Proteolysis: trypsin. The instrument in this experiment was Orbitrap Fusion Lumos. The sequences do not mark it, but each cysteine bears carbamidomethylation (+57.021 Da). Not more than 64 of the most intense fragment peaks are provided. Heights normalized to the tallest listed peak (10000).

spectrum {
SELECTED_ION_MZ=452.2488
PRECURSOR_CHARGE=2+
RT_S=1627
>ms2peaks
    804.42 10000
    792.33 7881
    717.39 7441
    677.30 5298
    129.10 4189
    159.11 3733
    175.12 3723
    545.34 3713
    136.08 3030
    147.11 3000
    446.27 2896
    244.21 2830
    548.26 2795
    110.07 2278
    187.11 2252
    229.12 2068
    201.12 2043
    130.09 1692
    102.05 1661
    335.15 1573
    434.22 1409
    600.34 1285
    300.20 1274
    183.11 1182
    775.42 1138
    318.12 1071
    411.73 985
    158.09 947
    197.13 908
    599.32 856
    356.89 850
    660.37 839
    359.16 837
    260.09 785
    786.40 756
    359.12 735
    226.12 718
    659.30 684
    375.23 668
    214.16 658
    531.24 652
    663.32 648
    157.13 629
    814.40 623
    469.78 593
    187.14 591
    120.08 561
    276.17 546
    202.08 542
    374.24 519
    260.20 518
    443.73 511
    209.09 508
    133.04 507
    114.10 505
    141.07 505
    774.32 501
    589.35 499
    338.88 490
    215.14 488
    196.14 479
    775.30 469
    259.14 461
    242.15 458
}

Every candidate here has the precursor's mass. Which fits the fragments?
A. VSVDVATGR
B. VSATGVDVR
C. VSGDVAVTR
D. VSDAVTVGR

Chosen: C (VSGDVAVTR). For the b and y ions, the match counts are 4 for A, 4 for B, 10 for C and 4 for D.

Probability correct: 0.99
Peaks accounted for:
158.09: y1-NH3
159.11: a2
175.12: y1
187.11: b2
226.12: b3-H2O
259.14: y2-NH3
260.09: int SGD
276.17: y2
359.16: b4
375.23: y3
443.73: precursor-NH3²⁺
446.27: y4
545.34: y5
660.37: y6
717.39: y7
786.40: y8-H2O
804.42: y8